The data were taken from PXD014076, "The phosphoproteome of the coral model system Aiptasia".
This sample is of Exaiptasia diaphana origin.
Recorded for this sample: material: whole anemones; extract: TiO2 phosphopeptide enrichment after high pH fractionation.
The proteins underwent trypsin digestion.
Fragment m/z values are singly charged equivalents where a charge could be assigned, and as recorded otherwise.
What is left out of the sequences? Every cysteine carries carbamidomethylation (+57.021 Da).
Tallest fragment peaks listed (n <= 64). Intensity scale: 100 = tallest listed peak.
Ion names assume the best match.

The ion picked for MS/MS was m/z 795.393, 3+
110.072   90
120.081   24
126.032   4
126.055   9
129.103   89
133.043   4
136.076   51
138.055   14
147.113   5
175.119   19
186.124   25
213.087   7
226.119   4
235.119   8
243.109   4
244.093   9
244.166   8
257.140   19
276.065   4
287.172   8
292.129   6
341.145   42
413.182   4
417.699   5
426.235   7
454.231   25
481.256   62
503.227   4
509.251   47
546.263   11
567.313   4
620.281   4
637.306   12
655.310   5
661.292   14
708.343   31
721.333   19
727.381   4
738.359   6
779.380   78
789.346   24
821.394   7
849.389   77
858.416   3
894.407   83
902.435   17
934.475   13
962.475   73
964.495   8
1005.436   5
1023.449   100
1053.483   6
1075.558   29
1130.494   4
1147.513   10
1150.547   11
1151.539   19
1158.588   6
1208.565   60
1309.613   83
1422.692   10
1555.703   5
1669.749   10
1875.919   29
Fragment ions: y(1) +R = 175.119, y(5) = 637.306, y(6) +A = 708.343, y(7) +A = 779.380, y(8) +D = 894.407, y(9) +E = 1023.449, y(10) +K = 1151.539, y(11) +G = 1208.565, y(12) +T = 1309.613, y(12)++ = 655.310, y(13) +I = 1422.692, y(17) = 1875.919, b(4) = 509.251, b(6) +PD = 721.333, b(7) +Q = 849.389, b(8) +L = 962.475, b(9) +I = 1075.558, y(5)-NH3 = 620.281, y(9)-H2O = 1005.436, y(9)-H2O++ = 503.227, b(10)-H2O = 1158.588, a(4) = 481.256, a(7) = 821.394, a(8) = 934.475, internal GK = 186.124, internal PD = 213.087, internal HP = 235.119, internal DQ = 244.093, internal TGK = 287.172, internal PDQ = 341.145, internal PDQL = 454.231, internal PDQLI = 567.313, immonium H = 110.072, immonium F = 120.081, immonium Y = 136.076
Interpretation: [Gln->pyro-Glu]-QLFHPDQLITGKEDAANNYAR (50%) / [Gln->pyro-Glu]-QLFHPDQLLTGKEDAANNYAR (50%)
Precursor neutral mass: 2383.157 Da